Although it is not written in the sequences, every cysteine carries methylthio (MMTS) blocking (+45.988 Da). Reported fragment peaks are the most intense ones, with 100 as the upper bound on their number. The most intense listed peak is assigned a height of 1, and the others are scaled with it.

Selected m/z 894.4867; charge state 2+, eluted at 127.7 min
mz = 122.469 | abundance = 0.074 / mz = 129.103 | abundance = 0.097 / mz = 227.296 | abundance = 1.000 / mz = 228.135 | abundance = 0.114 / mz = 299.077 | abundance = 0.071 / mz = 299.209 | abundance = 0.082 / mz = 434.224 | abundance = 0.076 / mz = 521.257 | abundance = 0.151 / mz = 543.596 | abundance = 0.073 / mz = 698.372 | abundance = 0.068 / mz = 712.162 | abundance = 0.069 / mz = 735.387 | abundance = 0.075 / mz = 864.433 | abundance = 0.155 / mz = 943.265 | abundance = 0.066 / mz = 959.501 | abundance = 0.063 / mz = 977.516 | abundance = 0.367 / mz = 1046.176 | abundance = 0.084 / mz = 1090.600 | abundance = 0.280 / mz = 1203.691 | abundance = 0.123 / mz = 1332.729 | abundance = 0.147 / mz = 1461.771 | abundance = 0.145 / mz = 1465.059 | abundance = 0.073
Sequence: GLGVEELILETISTDAK
Certainty: 99%
Other contenders: none
PTMs: none | Monoisotopic mass: 1786.9564 Da | Error: +1.4 ppm | Share of listed intensity explained: 54% | Backbone bonds with an ion: 10 of 16 | Source protein: Probable disease resistance protein At5g45490 (At5g45490, Q9FHI7) | Species: Arabidopsis thaliana | Precursor neutral mass: 1786.959 Da | Order not shown by the fragments: G1-G3, T11-I12, T14-K17
Explained peaks: y9 (977.516) | y10 (1090.600) | y8 (864.433) | y5 (521.257) | y12 (1332.729) | y13 (1461.771) | y11 (1203.691) | b3 (228.135) | y1-H2O (129.103) | y4 (434.224) | y7 (735.387) | b7 (698.372) | y9-H2O (959.501)

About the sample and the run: Source organism: Arabidopsis thaliana. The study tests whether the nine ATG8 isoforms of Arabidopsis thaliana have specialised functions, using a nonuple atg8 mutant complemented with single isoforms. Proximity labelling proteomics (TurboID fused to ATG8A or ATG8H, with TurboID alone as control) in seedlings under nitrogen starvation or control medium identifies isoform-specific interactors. Sample details: strain: Col-0; material: seedlings, 7-day-old; extract: streptavidin pull-down of biotinylated proteins, on-bead trypsin digest. Digestion was done with trypsin. The fragmentation method was HCD, and the measurements were made on Orbitrap Exploris 480.